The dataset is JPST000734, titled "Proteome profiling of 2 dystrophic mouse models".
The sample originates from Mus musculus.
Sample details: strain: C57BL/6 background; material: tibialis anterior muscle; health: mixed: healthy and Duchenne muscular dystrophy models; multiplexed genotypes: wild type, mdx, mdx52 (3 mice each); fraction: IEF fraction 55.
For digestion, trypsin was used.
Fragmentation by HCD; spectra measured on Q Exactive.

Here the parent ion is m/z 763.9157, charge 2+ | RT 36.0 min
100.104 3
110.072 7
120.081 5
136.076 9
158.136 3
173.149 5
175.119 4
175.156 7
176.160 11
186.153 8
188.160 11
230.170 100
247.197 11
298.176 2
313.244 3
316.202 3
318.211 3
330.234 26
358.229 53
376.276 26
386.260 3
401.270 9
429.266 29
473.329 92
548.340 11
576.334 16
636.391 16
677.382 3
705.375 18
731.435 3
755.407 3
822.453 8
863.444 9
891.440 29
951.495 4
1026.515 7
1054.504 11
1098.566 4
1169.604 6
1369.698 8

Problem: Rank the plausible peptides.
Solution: [TMT6plex]-QAFEGEYPK[TMT6plex]
Probability: 0.99
Other possibilities: none close

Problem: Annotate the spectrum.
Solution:
ion	m/z
imm F	120.081
imm Y	136.076
intact tag	230.170
a1	330.234
b1	358.229
y1	376.276
a2	401.270
b2	429.266
y2	473.329
a3	548.340
b3	576.334
y3	636.391
a4	677.382
b4	705.375
parent-NH3(2+)	755.407
y5	822.453
a6	863.444
b6	891.440
y6	951.495
a7	1026.515
b7	1054.504
y7	1098.566
y8	1169.604

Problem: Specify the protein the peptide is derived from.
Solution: Conserved oligomeric Golgi complex subunit 5 (Cog5, Q8C0L8), residues 376 to 384.

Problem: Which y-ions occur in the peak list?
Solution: y1, y2, y3, y5, y6, y7 and y8.